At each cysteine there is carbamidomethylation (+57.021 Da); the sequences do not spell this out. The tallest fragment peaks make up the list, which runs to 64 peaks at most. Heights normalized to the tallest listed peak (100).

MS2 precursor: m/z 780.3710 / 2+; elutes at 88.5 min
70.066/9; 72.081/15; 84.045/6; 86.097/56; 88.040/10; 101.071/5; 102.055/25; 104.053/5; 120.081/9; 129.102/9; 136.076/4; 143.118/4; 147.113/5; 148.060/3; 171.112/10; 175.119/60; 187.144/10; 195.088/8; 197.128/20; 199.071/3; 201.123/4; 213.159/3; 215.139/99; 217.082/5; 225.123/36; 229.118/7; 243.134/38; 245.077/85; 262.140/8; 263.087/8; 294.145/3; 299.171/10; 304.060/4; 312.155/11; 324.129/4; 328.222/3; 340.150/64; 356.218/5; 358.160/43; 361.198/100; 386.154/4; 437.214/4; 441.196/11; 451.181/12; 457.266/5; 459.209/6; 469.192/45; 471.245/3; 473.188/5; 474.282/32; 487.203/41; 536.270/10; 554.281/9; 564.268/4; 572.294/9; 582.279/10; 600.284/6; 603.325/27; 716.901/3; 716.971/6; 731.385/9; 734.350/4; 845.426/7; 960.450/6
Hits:
  ELDEIDNQEIWR: near certain
Formula: C67H102N18O25
Precursor mass error: +0.7 ppm
Protein: Ketol-acid reductoisomerase, mitochondrial (CNAG_05725, J9VP67)
Species: Cryptococcus neoformans
Measured neutral mass: 1558.727 Da
Residues the ladder does not order: E1-L2
Peak assignments: 361.20 y2+ | 215.14 a2+ | 245.08 int(DE) | 340.15 b3-H2O+ | 175.12 y1+ | 86.10 L/I immonium | 469.19 b4-H2O+ | 358.16 b3+ | 487.20 b4+ | 243.13 b2+ | 225.12 b2-H2O+ | 474.28 y3+ | 603.33 y4+ | 102.06 a1+ | 88.04 D immonium | 582.28 b5-H2O+ | 572.29 a5+ | 731.39 y5+ | 845.43 y6+ | 229.12 int(LD) | 84.05 E-H2O immonium | 600.28 b5+ | 960.45 y7+ | 459.21 a4+ | 217.08 int(DE-CO) | 101.07 Q immonium | 473.19 int(DEID) | 201.12 int(LD-CO) | 471.25 int(LDEI)

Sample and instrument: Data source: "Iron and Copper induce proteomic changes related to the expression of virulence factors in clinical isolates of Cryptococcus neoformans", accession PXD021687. Material from Cryptococcus neoformans VNI was analysed. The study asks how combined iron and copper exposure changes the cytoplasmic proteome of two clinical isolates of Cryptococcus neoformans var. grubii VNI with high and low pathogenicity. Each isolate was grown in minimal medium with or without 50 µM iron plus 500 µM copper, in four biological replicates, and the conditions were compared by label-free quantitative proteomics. Conditions of this sample: strain: clinical isolate 2807 (VNI); material: cytoplasmic protein extract of yeast cells; medium: minimal medium. The enzyme used for digestion was trypsin. MS instrument: Q Exactive HF.